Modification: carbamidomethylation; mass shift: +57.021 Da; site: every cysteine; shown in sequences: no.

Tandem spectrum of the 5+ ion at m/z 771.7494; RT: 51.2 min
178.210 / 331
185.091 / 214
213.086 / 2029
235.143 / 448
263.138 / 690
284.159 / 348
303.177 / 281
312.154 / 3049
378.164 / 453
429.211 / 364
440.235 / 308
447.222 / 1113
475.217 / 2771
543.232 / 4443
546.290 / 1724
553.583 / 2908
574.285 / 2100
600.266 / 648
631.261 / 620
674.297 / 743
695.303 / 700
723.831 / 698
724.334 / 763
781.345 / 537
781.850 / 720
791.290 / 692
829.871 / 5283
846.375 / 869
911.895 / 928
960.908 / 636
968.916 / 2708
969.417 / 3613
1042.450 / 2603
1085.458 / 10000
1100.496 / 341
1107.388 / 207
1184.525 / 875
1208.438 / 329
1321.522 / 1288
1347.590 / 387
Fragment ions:
m/z 303.177: y_3
m/z 440.235: y_4
m/z 600.266: y_5
m/z 1085.458: y_9
m/z 543.232: y_9^2
m/z 1184.525: y_10
m/z 1347.590: y_11
m/z 674.297: y_11^2
m/z 723.831: y_12^2
m/z 781.345: y_13^2
m/z 829.871: y_14^2
m/z 553.583: y_14^3
m/z 631.261: b_6
m/z 791.290: b_7
m/z 1107.388: b_11
m/z 1208.438: b_12
m/z 1321.522: b_13
m/z 781.850: b_15^2
m/z 846.375: b_16^2
m/z 911.895: b_17^2
m/z 968.916: b_18^2
m/z 1042.450: b_19^2
m/z 695.303: b_19^3
m/z 185.091: int. PD-28
m/z 213.086: int. PD
m/z 235.143: int. VY-28
m/z 263.138: int. VY
m/z 312.154: int. PDV
m/z 378.164: int. DVY
m/z 475.217: int. PDVY
m/z 574.285: int. PDVYV
m/z 724.334: y_12^2 isotope
m/z 969.417: b_18^2 isotope
Peptide: GGRCEACSGDGTIKIEMNFLPDVYVPCEVCHGAR [near certain]
Molecular formula: C160H252N48O53S5 | Bonds covered: 19 of 33 | Organism: Mycolicibacterium smegmatis

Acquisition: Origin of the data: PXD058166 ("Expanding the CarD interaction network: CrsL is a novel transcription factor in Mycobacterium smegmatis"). The material is from Mycolicibacterium smegmatis. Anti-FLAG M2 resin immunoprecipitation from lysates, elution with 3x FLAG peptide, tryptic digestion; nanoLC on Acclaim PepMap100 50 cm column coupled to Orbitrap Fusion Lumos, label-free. Sample details: material: cells; genotype: CarD-FLAG; treatment: anhydrotetracycline induction; dose: 1 ng/mL anhydrotetracycline; time: exponential phase (6 h); medium: Middlebrook 7H9 with 0.2% glycerol and 0.05% Tween 80; extract: anti-FLAG immunoprecipitation eluate. Digest: trypsin. Run on Orbitrap Fusion Lumos, fragmented with HCD.